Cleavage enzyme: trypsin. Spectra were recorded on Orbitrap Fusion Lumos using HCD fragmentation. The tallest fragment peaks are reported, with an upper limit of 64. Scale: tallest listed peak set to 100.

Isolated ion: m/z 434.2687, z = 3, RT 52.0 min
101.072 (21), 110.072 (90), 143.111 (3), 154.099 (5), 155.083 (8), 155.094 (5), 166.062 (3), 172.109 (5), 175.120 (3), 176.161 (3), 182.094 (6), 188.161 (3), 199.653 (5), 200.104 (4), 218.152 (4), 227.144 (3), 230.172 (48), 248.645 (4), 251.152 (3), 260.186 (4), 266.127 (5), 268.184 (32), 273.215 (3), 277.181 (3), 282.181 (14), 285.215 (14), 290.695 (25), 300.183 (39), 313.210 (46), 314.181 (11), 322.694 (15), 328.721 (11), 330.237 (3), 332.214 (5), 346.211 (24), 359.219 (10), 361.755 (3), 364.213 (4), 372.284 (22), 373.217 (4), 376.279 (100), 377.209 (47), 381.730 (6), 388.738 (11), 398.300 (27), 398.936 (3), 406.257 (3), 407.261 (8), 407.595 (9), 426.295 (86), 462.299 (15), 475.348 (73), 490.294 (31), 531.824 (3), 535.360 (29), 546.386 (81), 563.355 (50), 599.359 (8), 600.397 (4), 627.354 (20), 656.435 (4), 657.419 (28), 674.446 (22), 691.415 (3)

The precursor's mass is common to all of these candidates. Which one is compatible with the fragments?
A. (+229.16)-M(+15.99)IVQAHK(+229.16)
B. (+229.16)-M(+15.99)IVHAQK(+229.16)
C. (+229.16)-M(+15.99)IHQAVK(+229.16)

Candidate C: (+229.16)-M(+15.99)IHQAVK(+229.16).

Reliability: 99%
Interpreted peaks:
- 376.279: y1
- 475.348: y2
- 546.386: y3
- 674.446: y4
- 406.257: y5^2
- 377.209: b1
- 490.294: b2
- 627.354: b3
- 314.181: b3^2
- 656.435: y4-H2O
- 657.419: y4-NH3
- 426.295: b2-CH4SO
- 563.355: b3-CH4SO
- 691.415: b4-CH4SO
- 462.299: a2
- 599.359: a3
- 172.109: internal-QA-CO
- 200.104: internal-QA
- 251.152: internal-IH
- 266.127: internal-HQ
- 101.072: imm(Q)
- 110.072: imm(H)
- 230.172: cleaved tag